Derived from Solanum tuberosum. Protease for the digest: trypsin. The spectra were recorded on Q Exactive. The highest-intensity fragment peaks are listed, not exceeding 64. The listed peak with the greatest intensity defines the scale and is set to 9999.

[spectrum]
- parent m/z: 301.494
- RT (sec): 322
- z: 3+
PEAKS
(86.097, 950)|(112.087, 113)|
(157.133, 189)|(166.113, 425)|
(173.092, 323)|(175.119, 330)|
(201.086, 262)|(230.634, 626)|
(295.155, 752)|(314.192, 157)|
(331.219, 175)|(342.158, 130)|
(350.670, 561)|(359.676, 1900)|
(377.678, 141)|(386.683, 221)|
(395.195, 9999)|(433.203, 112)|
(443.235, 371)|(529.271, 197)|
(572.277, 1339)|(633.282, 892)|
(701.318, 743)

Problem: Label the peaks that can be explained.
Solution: 175.119 y1; 331.219 y2; 166.113 y2++; 230.634 y3++; 295.155 y4++; 359.676 y5++; 395.195 y6++; 314.192 y2-NH3; 443.235 y3-NH3; 572.277 y4-NH3; 701.318 y5-NH3; 350.670 y5-H2O++; 386.683 y6-NH3++; 157.133 a2; 173.092 int AE-CO; 201.086 int AE; 86.097 imm. L/I; 112.087 imm. R-NH3

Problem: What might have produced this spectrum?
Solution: LAEEERR
Confidence in the match: 99%

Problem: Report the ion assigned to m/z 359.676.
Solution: The peak at m/z 359.676 is y5++: the last 5 residues (EEERR), charge 2+.

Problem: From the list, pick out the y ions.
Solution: y1, y2, y3, y4, y5 and y6.